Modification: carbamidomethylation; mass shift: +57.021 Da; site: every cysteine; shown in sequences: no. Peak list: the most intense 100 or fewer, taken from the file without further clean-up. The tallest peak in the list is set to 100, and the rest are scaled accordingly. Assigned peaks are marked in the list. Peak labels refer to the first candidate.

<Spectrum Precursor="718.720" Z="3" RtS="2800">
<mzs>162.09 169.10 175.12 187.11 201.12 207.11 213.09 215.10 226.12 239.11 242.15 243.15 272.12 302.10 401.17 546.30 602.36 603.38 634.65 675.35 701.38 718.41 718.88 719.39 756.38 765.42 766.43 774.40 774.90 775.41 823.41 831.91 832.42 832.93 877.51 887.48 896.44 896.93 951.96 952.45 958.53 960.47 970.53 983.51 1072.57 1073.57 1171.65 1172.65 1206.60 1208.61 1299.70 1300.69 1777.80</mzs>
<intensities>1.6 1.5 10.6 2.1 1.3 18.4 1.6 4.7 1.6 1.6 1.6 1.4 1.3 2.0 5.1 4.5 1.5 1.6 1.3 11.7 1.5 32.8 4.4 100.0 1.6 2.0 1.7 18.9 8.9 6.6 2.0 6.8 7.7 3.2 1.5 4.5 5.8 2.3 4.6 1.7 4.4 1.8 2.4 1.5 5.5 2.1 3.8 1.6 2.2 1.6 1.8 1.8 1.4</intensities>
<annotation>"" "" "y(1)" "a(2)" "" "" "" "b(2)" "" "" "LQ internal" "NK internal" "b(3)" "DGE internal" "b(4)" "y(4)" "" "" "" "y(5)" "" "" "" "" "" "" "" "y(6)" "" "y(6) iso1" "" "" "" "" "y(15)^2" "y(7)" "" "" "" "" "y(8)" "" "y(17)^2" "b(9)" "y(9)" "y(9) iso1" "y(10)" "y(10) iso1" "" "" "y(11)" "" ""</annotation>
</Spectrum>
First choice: VDGEVNKLQVNALVEKNER
Confidence in the match: near certain
Calculated monoisotopic mass: 2153.1440 Da; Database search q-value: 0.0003

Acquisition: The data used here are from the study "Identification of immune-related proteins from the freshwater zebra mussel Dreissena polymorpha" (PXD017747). The origin of the sample is Dreissena polymorpha. Hemolymph centrifuged into hemocytes (Tri-reagent extraction) and plasma (acetone precipitation); short SDS-PAGE migration, single band, trypsin digestion; nanoLC C18 90 min gradient, Q Exactive HF data-dependent Top20, spectral counting. Proteolysis: trypsin. Measured on Q Exactive HF.